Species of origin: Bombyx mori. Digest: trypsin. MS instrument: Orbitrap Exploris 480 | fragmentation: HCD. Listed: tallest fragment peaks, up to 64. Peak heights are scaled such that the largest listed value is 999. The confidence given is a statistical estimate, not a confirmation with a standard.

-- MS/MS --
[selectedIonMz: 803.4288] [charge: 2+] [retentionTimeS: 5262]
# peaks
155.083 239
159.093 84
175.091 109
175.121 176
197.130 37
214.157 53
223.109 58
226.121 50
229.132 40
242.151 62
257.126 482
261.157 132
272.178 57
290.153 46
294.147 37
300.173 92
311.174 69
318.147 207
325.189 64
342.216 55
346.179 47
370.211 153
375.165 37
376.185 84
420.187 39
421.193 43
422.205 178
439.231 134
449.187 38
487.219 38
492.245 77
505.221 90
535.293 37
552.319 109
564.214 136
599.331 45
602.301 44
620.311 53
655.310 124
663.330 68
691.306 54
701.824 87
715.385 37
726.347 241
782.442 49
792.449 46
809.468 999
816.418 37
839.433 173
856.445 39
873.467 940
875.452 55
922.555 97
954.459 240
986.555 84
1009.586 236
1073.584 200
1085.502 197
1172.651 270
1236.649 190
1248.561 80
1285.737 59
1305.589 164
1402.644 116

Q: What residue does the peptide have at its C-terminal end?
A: That is arginine (R).

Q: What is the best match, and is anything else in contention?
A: GAQIYSIPIGGM[+15.9949]VQR (0.99)

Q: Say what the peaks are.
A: y1 (175.121), a3 (229.132), b3 (257.126), internal-PIGG (325.189), a4 (342.216), b4 (370.211), y6-CH4SO (599.331), b6-H2O (602.301), b6 (620.311), y6 (663.330), b7-H2O (715.385), y8-CH4SO (809.468), y8-NH3 (856.445), y8 (873.467), y9-CH4SO (922.555), y9 (986.555), y10-CH4SO (1009.586), y10 (1073.584), y11-CH4SO (1172.651), y11 (1236.649), y12-CH4SO (1285.737)
Apparently also in the isolation window: AMPGYMDIAYTSER (2+), giving y4 (492.245), y5 (655.310), y6 (726.347), y7 (839.433), y8 (954.459), y9 (1085.502), y10 (1248.561), y11 (1305.589), y12 (1402.644)